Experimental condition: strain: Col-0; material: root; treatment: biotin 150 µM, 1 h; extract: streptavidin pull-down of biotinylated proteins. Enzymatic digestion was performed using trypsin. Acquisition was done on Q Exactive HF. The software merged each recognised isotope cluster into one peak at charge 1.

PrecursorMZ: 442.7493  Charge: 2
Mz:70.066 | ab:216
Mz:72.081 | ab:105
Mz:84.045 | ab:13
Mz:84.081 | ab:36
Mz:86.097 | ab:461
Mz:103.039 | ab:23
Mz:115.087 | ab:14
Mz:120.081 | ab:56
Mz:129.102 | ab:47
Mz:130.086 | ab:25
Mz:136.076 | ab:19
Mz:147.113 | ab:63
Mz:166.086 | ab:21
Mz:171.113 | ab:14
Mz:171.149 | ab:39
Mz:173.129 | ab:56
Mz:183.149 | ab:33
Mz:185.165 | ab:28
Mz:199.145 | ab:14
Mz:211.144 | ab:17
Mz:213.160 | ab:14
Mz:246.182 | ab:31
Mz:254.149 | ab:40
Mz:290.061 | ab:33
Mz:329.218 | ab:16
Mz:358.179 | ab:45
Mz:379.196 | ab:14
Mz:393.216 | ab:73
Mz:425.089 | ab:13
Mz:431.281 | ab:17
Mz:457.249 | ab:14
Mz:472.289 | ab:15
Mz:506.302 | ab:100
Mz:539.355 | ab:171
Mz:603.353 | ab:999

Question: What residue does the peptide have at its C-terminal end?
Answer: Lysine [K].

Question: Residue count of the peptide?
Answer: 8 residues long.

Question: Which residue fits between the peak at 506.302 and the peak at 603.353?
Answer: The two peaks differ by 97.051; this matches proline (P), residue mass 97.053.

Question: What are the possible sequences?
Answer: [-17.0265]-QGLPLM[+15.9949]VK (confident, 99%)

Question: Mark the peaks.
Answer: imm. P (70.066) | imm. V (72.081) | a(1) (84.045) | imm. K-NH3 (84.081) | imm. L/I (86.097) | y(1)-H2O (129.102) | y(1)-NH3 (130.086) | y(1) (147.113) | internal-GL (171.113) | internal-LP-CO (183.149) | internal-LP (211.144) | y(2) (246.182) | a(3) (254.149) | y(3)-CH4SO (329.218) | internal-PLM[+15.9949] (358.179) | b(4) (379.196) | y(3) (393.216) | internal-PLM[+15.9949]V (457.249) | y(4) (506.302) | y(5)-CH4SO (539.355) | y(5) (603.353)